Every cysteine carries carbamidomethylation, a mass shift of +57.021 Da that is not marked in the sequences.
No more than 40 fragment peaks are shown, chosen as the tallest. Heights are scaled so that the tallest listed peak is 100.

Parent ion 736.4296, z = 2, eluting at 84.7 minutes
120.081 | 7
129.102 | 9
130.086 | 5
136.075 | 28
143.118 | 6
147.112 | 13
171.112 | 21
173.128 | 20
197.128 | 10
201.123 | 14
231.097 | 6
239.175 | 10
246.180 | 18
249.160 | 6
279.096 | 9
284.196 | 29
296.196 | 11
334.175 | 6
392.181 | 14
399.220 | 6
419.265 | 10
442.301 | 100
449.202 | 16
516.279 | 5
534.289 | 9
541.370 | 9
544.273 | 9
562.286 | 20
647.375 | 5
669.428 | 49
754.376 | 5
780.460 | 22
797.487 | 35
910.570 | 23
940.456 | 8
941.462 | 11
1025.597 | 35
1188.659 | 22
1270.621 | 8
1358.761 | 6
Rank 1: IGLYDIQGAVPVVK (confidence 99%)
Mods: none
Formula: C69H114N16O19
Monoisotopic mass: 1470.8446 Da
Matched intensity: 81%
Backbone bonds with an ion: 11 of 13
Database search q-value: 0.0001
Species: Marchantia polymorpha
Residues whose order the peaks leave open: G8-A9, P11-V12
Ion assignments:
442.301  y4
669.428  y7
1025.597  y10
797.487  y8
284.196  b3
136.075  imm Y
910.570  y9
780.460  y8-NH3
1188.659  y11
171.112  b2
562.286  b5
246.180  y2
449.202  internal GLYD
392.181  internal LYD
147.112  y1
296.196  internal VPV
197.128  internal VP
279.096  internal YD
541.370  y5
129.102  y1-H2O
544.273  b5-H2O
534.289  a5
143.118  a2
334.175  internal GLY
1358.761  y13
130.086  y1-NH3

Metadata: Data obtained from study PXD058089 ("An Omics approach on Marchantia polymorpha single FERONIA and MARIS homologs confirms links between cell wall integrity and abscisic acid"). Organism of origin: Marchantia polymorpha. Sample conditions: run type: fraction series; material: thallus with rhizoids; pooled conditions: Tak-1, Tak-2, Mpfer-1, Mpmri-1; extract: strong cation exchange fractionation; fraction: SCX fraction 7. Digestion: trypsin. Acquisition details: instrument Q Exactive Plus, fragmentation HCD.